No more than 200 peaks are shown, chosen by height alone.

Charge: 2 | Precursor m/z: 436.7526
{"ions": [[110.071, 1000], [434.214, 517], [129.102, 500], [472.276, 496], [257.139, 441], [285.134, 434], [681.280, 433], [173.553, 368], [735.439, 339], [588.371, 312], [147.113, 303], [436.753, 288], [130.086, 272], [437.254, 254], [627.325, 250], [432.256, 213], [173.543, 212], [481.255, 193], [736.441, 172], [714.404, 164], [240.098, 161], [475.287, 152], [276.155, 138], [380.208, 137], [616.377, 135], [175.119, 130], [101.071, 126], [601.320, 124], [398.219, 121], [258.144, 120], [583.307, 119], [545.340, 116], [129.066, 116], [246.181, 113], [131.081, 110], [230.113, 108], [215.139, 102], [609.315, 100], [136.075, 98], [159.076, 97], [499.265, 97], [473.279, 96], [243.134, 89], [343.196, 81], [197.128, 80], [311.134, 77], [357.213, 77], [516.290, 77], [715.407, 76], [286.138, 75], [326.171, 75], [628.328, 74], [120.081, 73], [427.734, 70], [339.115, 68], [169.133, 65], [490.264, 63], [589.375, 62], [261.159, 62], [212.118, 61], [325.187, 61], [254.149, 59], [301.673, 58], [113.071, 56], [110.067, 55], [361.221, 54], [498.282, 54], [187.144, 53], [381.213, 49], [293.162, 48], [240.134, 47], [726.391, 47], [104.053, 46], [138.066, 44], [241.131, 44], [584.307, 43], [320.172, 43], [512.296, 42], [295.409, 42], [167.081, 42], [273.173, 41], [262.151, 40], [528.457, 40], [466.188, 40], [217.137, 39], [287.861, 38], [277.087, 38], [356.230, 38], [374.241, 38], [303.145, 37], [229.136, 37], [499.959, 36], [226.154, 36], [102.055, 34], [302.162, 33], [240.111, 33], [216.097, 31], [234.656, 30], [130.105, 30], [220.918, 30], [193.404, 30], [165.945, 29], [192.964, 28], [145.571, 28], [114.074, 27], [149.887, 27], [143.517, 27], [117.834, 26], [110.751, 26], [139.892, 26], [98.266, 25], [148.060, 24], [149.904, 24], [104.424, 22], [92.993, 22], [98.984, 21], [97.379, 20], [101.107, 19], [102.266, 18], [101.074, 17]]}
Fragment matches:
101.071 Imm-Q
101.107 Imm-K
110.071 Imm-H
120.081 Imm-F
129.102 y1-H2O
130.086 y1-NH3
130.105 y1-H2O isotope
147.113 y1
241.131 b4-H2O 2+
246.181 y2
257.139 a2
258.144 a2 isotope
285.134 b2
286.138 b2 isotope
325.187 internal LTQ-H2O
343.196 internal LTQ
356.230 y3-H2O
357.213 y3-NH3
374.241 y3
380.208 b3-H2O
381.213 b3-H2O isotope
398.219 b3
436.753 precursor 2+
437.254 precursor 2+ isotope
475.287 y4
481.255 b4-H2O
490.264 internal FLTQ
499.265 b4
588.371 y5
589.375 y5 isotope
609.315 b5-H2O
627.325 b5
628.328 b5 isotope
726.391 b6
735.439 y6
736.441 y6 isotope
Top candidate: HFLTQVK - firm, 99%
Molecular formula: C41H65N11O10; Precursor error: -1.1 ppm; Explained intensity: 49%; Bond coverage: 6 of 6; Protein match: 2'-5'-oligoadenylate synthase 3 (Oas3, Q8VI93); Location: 819-825; Species: Mus musculus; Residues the ladder does not order: none
Further peaks fit a co-eluting peptide: EQALAVSR, charge 2, m/z 437.24; its peaks: y1 175.119, y2 262.151, y3 361.221, y4 432.256, y5 545.340, y6 616.377

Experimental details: Taxon: Mus musculus. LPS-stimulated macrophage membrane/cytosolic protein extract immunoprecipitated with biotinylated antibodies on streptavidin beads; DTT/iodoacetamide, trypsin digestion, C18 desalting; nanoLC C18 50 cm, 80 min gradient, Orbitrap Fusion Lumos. Recorded for this sample: material: macrophage protein extract; treatment: LPS stimulation overnight; dose: 500 ng/ml LPS; extract: immunoprecipitation with biotinylated monoclonal antibody. Cleaved with trypsin. Instrument = Orbitrap Fusion Lumos; fragmentation = HCD.